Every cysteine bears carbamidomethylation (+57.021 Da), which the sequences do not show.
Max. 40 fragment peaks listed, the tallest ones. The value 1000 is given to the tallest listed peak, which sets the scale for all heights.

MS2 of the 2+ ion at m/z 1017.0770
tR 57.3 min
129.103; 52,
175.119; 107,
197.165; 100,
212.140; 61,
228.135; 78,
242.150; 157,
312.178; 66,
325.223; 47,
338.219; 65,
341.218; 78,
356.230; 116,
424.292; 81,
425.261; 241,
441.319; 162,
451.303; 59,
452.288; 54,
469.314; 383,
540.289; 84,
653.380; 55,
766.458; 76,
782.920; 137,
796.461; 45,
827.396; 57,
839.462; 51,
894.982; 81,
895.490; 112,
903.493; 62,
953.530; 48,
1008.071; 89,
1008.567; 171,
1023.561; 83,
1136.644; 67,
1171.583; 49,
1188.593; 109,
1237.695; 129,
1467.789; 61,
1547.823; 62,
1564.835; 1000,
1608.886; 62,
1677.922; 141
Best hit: KVQLPTETLQELLDLHR
Conf.: confident, 99%
Modifications: none
Mass error: +3.8 ppm
Cleavages seen: 13 of 16
Neutral mass: 2032.139 Da
Residues the ladder does not order: K1-V2, T6-E7, Q10-E11
Assigned peaks: 175.12 [y1], 228.14 [internal VQ], 242.15 [internal QL], 312.18 [y2], 338.22 [b3-H2O], 341.22 [internal VQL], 356.23 [b3], 425.26 [y3], 441.32 [a4], 451.30 [b4-H2O], 452.29 [b4-NH3], 469.31 [b4], 540.29 [y4], 653.38 [y5], 766.46 [y6], 782.92 [y13 2+], 796.46 [b7], 839.46 [y14 2+], 894.98 [y15-NH3 2+], 895.49 [y15-NH3 2+ iso1], 903.49 [y15 2+], 1008.07 [prec-H2O 2+], 1008.57 [prec-NH3 2+], 1023.56 [y8], 1136.64 [y9], 1237.70 [y10], 1467.79 [y12], 1564.84 [y13], 1608.89 [b14], 1677.92 [y14]

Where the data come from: Species sampled: Homo sapiens. Dissociation method: HCD.